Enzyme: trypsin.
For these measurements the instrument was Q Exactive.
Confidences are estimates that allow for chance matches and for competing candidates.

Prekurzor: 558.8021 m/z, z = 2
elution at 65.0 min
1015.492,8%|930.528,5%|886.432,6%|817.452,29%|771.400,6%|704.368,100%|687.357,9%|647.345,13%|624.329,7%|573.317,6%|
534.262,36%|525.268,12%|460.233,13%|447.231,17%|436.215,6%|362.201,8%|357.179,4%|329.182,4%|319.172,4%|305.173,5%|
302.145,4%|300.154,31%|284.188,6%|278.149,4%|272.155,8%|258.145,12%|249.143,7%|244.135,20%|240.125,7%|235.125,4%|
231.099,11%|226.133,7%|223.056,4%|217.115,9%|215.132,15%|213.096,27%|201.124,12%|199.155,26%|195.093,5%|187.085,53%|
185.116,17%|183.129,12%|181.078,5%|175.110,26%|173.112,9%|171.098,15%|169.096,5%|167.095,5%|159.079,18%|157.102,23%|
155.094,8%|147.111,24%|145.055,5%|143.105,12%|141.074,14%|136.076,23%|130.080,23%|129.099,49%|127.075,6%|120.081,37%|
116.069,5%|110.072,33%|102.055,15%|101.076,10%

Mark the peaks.
y3 at 319.172; y5 at 447.231; y6 at 534.262; y7 at 647.345; y8 at 704.368; y9 at 817.452; y10 at 930.528; b3 at 300.154; y3-NH3 at 302.145; a2 at 159.079; GLS internal at 258.145; LSGA internal at 329.182; Imm-E at 102.055

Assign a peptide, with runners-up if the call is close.
* GELIGLSGASGR | confident, 99%
Further peaks fit a co-eluting peptide: VGADFVYGGTK/2 at m/z 557.28, with y1 at 147.111; y4 at 362.201; y5 at 525.268; y7 at 771.400; y8 at 886.432